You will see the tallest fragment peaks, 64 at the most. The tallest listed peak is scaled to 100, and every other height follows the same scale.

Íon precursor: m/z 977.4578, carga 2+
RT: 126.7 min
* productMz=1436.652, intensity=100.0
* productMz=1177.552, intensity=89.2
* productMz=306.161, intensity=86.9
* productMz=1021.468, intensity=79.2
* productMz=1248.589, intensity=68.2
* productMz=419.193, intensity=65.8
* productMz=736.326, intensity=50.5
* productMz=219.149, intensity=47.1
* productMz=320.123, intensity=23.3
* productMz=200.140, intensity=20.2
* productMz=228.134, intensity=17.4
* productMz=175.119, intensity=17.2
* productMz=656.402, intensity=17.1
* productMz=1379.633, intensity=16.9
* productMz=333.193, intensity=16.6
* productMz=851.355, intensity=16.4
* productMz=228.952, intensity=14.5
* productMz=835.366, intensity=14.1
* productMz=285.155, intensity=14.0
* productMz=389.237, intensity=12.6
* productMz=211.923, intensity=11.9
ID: VFGDVGMAGVAVDSVEDMR
Confidence: 99%
Mods: none; Intensity explained: 85%; Cleavages seen: 10 of 18; From protein: Probable methylmalonyl-CoA mutase, mitochondrial (mmcm-1, Q23381); Position in protein: 145-163; Taxon: Caenorhabditis elegans; Measured neutral mass: 1952.901 Da
Annotation:
m/z 175.12: y1
m/z 306.16: y2
m/z 736.33: y6
m/z 851.36: y7
m/z 1021.47: y9
m/z 1177.55: y11
m/z 1248.59: y12
m/z 1379.63: y13
m/z 1436.65: y14
m/z 419.19: b4
m/z 219.15: a2
m/z 228.13: AGV internal
m/z 320.12: FGD internal

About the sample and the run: Organism: Caenorhabditis elegans. Conditions of this sample: material: whole animals, neuronal proteins labelled by TurboID; genotype: pkc-1(nj3) loss of function; pan-neuronal TurboID; time: young adult; extract: streptavidin-enriched proteins, total peptides. Digestion enzyme: trypsin. Instrument: Q Exactive HF; fragmentation: HCD.